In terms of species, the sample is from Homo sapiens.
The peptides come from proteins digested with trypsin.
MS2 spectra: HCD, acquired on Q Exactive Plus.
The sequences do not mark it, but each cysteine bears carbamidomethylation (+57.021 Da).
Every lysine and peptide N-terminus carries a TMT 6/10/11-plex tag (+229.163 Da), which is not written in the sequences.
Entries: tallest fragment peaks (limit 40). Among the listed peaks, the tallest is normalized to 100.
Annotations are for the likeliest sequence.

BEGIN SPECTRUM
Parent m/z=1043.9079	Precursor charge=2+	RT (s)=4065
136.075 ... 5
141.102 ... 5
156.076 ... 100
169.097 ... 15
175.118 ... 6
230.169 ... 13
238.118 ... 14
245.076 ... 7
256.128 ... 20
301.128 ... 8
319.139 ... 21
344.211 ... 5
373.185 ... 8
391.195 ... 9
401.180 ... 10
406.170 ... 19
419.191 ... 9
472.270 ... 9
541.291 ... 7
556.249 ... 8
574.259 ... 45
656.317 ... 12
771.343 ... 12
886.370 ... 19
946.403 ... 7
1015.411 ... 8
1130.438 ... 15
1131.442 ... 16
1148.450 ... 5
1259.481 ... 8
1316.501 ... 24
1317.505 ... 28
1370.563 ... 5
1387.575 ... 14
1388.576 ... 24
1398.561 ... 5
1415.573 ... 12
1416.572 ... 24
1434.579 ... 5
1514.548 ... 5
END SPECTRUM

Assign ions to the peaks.
156.08 -> y1, 319.14 -> y2, 406.17 -> y3, 574.26 -> y5, 344.21 -> b2, 472.27 -> b3, 301.13 -> y2-H2O, 556.25 -> y5-H2O, 541.29 -> b4-H3PO4, 656.32 -> b5-H3PO4, 771.34 -> b6-H3PO4, 886.37 -> b7-H3PO4, 1015.41 -> b8-H3PO4, 1130.44 -> b9-H3PO4, 1259.48 -> b10-H3PO4, 1316.50 -> b11-H3PO4, 1415.57 -> b12-H3PO4, 141.10 -> internal PA-CO, 169.10 -> internal PA, 238.12 -> internal PAS-H2O, 245.08 -> internal DE, 256.13 -> internal PAS, 419.19 -> internal PASY, 136.08 -> immonium Y, 230.17 -> cleaved tag, 1131.44 -> b9-H3PO4 iso1, 1317.51 -> b11-H3PO4 iso1

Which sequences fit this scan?
GGQS(+79.97)DDDEDEGVPASYH
ID confidence: very strong

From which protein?
Golgi-specific brefeldin A-resistance guanine nucleotide exchange factor 1 (GBF1, Q92538), residues 1473 to 1489.